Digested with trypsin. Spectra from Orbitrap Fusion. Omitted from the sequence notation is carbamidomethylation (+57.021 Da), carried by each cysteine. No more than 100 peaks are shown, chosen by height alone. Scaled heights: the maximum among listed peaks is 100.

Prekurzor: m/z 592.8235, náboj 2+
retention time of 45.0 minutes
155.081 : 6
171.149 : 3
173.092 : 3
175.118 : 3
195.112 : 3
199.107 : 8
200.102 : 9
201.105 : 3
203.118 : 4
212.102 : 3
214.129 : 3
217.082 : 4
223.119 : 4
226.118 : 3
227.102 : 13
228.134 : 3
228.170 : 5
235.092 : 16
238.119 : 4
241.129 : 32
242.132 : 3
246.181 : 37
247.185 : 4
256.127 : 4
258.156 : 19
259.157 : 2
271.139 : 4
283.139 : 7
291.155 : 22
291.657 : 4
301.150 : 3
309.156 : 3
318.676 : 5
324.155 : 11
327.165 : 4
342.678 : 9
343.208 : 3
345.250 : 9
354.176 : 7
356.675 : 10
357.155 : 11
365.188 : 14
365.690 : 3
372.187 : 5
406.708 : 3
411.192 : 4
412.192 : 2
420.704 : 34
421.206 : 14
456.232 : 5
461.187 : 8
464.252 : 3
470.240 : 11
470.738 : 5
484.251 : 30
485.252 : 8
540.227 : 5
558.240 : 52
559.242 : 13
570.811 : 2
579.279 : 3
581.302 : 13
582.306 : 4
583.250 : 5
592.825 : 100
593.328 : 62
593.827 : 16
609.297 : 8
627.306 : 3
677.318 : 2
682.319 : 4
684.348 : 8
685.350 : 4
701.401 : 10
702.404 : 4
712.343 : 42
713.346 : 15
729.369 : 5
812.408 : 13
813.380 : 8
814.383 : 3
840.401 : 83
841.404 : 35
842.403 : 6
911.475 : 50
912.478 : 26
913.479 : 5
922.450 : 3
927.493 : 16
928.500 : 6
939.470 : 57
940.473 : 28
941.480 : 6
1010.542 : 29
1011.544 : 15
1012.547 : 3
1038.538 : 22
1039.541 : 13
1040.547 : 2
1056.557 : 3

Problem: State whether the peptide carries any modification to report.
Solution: No, none.

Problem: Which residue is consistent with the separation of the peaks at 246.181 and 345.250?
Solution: A difference of 99.069 is observed; it matches valine (V), residue mass 99.068.

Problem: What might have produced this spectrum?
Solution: TRPEPMQVVK
Est. probability: 99%
Next best: none

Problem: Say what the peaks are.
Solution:
m/z 246.18: y2
m/z 345.25: y3
m/z 701.40: y6
m/z 927.49: y8
m/z 464.25: y8++
m/z 258.16: b2
m/z 484.25: b4
m/z 581.30: b5
m/z 291.16: b5++
m/z 712.34: b6
m/z 356.68: b6++
m/z 840.40: b7
m/z 420.70: b7++
m/z 939.47: b8
m/z 470.24: b8++
m/z 1038.54: b9
m/z 228.17: y2-H2O
m/z 241.13: b2-NH3
m/z 922.45: b8-NH3
m/z 684.35: a6
m/z 812.41: a7
m/z 911.48: a8
m/z 1010.54: a9
m/z 592.83: parent++
m/z 199.11: internal PE-CO
m/z 227.10: internal PE
m/z 228.13: internal QV
m/z 324.16: internal PEP
m/z 583.25: internal PEPMQ
m/z 682.32: internal PEPMQV
m/z 242.13: b2-NH3 isotope
m/z 247.19: y2 isotope
m/z 259.16: b2 isotope
m/z 291.66: b5++ isotope
m/z 421.21: b7++ isotope
m/z 470.74: b8++ isotope
m/z 485.25: b4 isotope
m/z 582.31: b5 isotope
m/z 593.33: parent++ isotope
m/z 593.83: parent++ 2nd isotope
m/z 685.35: a6 isotope
m/z 702.40: y6 isotope
m/z 713.35: b6 isotope
m/z 841.40: b7 isotope
m/z 842.40: b7 2nd isotope
m/z 912.48: a8 isotope
m/z 913.48: a8 2nd isotope
m/z 928.50: y8 isotope
m/z 940.47: b8 isotope
m/z 941.48: b8 2nd isotope
m/z 1011.54: a9 isotope
m/z 1012.55: a9 2nd isotope
m/z 1039.54: b9 isotope
m/z 1040.55: b9 2nd isotope
Probably co-isolated: AGAATPSAPPESE/2 at m/z 592.77, with b3 200.10, y2 235.09, b4 271.14, b5 372.19, y4 461.19, y5 558.24, b8 627.31